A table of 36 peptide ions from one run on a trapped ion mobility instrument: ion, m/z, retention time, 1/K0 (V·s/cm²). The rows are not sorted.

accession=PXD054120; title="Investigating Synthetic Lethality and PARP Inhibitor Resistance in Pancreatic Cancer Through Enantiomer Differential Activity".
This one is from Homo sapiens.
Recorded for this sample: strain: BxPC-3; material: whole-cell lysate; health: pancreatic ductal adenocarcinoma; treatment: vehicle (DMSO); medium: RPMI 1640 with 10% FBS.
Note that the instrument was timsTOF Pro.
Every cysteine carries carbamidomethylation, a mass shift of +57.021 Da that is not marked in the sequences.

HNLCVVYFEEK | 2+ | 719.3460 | 28.9 min | 0.977
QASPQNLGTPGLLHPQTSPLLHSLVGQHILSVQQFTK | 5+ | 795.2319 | 45.0 min | 0.988
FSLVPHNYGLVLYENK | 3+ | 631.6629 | 40.7 min | 0.818
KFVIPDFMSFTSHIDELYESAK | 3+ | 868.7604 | 53.9 min | 1.016
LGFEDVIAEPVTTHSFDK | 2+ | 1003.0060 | 41.0 min | 1.154
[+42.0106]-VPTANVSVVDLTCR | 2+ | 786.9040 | 35.6 min | 0.999
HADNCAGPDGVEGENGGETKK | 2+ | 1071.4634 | 11.6 min | 1.101
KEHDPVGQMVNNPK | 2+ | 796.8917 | 14.9 min | 1.024
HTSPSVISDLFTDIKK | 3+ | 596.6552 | 37.4 min | 0.873
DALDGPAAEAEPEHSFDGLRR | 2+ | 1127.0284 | 29.2 min | 1.165
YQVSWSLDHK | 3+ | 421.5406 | 26.6 min | 0.719
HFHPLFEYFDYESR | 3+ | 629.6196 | 39.0 min | 0.849
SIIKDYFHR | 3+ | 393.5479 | 23.5 min | 0.700
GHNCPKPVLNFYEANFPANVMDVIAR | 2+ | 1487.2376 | 48.2 min | 1.384
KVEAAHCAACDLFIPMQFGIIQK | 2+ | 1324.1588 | 44.1 min | 1.317
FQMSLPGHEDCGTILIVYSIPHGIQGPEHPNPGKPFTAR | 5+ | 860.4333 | 41.7 min | 1.059
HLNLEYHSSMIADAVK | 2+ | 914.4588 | 29.0 min | 1.125
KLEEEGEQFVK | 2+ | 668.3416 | 20.2 min | 0.986
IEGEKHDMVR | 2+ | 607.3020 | 11.0 min | 0.880
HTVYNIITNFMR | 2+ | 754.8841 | 41.8 min | 1.000
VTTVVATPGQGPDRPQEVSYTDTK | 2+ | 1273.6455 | 25.2 min | 1.229
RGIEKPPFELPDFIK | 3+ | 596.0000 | 40.0 min | 0.872
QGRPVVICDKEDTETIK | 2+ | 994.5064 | 18.6 min | 1.100
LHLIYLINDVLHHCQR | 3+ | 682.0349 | 42.5 min | 0.902
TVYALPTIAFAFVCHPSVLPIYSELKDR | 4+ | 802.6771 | 57.0 min | 1.044
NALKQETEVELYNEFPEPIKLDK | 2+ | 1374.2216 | 39.7 min | 1.309
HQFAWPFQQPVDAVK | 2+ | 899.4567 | 38.7 min | 1.085
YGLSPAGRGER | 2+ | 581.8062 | 12.8 min | 0.875
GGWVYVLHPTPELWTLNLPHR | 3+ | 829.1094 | 47.7 min | 1.039
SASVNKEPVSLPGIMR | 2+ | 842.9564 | 31.1 min | 1.051
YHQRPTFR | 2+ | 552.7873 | 8.7 min | 0.841
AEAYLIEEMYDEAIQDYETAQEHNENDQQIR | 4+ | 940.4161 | 55.5 min | 1.013
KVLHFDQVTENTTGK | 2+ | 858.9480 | 19.5 min | 1.028
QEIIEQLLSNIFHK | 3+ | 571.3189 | 57.6 min | 0.825
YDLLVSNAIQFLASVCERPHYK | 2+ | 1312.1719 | 53.7 min | 1.394
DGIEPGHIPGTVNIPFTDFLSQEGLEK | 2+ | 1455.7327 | 53.6 min | 1.374